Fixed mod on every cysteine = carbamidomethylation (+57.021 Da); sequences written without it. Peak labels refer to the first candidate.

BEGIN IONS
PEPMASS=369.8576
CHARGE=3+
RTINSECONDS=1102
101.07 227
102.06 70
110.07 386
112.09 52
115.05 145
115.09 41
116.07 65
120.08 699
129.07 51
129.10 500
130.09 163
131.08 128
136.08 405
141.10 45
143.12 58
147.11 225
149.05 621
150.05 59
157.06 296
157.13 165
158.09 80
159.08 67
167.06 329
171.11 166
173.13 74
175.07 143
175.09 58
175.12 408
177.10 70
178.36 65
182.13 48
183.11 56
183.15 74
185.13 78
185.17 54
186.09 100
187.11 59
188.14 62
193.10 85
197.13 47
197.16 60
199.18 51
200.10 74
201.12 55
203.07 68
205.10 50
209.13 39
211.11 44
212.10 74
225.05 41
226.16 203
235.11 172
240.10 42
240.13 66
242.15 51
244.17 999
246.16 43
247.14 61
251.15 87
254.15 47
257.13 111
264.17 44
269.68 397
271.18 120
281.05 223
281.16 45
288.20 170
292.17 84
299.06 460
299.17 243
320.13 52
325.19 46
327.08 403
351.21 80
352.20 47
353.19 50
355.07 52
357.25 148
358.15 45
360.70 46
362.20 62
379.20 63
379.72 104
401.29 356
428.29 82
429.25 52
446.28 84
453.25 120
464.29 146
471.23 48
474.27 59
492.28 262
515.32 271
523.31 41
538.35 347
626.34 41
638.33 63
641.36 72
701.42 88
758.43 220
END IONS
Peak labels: 175.12 (y(1)); 288.20 (y(2)); 401.29 (y(3)); 538.35 (y(4)); 269.68 (y(4)²⁺); 701.42 (y(5)); 351.21 (y(5)²⁺); 758.43 (y(6)); 379.72 (y(6)²⁺); 453.25 (y(7)²⁺); 203.07 (b(2)); 158.09 (y(1)-NH3); 271.18 (y(2)-NH3); 175.07 (a(2)); 320.13 (DFG internal); 358.15 (GYH internal); 471.23 (GYHI internal); 110.07 (imm. H); 112.09 (imm. R-NH3); 120.08 (imm. F); 136.08 (imm. Y)
First choice: SDFGYHIIR
Estimated confidence: near certain
Modifications: none
Elemental formula: C51H74N14O14
Monoisotopic mass: 1106.5509 Da
Cleavages seen: 7 of 8
Source protein: Periplasmic chaperone PpiD (VC_1918, Q9KQT0)
Order not fixed by the main ion series: S1-D2

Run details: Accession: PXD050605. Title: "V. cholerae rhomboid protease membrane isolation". organism=Vibrio cholerae O1 biovar El Tor str. N16961. Cells lysed by French Press, membranes pelleted by ultracentrifugation, SDS-PAGE gel cut into 10 bands, in-gel trypsin digestion, nanoLC-MS/MS on Orbitrap Fusion Lumos, data-dependent acquisition. Recorded for this sample: strain: N16961; material: membrane fraction; fraction: gel band 10. Digestion: trypsin. Spectrometer: Orbitrap Fusion Lumos.